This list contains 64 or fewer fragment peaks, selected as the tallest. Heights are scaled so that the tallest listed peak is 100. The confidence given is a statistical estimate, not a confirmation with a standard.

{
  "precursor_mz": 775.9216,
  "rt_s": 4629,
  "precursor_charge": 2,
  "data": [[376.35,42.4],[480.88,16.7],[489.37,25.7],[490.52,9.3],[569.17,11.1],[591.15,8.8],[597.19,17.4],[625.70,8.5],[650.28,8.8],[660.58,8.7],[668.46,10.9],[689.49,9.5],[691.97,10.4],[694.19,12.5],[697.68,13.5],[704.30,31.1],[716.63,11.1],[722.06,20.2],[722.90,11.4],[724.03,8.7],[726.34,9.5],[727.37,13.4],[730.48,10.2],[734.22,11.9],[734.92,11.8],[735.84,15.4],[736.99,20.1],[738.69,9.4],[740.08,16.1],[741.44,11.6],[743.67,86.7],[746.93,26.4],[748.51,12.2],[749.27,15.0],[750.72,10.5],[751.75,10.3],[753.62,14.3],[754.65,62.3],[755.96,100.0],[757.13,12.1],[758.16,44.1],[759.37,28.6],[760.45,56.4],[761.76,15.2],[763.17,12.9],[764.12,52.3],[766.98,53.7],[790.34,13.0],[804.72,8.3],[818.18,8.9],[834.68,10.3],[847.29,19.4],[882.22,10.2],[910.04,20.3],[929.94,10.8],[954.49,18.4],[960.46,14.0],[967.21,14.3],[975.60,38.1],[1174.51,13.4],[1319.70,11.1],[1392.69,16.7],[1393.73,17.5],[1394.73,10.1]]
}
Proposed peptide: [TMT6plex]-FGYHIIMVEGR
Conf.: 0.90
Alternatives: none in contention
Mods: a TMT 6/10/11-plex tag on the N-terminus
Share of listed intensity explained: 16%
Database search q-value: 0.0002
From protein: Peptidyl-prolyl cis-trans isomerase NIMA-interacting 4 (PIN4, Q9Y237)
Precursor neutral mass: 1549.829 Da
Assignments:
- 569.17: a3
- 591.15: y5
- 597.19: b3
- 704.30: y6
- 734.22: b4
- 766.98: precursor-H2O^2
- 847.29: b5
- 954.49: y8
- 960.46: b6
- 1174.51: y10
- 1319.70: b9

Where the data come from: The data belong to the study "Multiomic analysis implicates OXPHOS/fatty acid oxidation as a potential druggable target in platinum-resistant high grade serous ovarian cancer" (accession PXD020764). The sample originates from Homo sapiens. The sample: material: cells; health: high grade serous ovarian cancer; extract: acetyl-lysine peptide enrichment (acetylome); multiplexed conditions: cell line pairs (platinum-sensitive and resistant), carboplatin 8 h, 24 h or vehicle, plus bridge channel. Cleavage enzyme: trypsin. Fragment spectra were generated by CID and measured on Orbitrap Fusion. The fragment scans are low resolution (about ±0.5 m/z).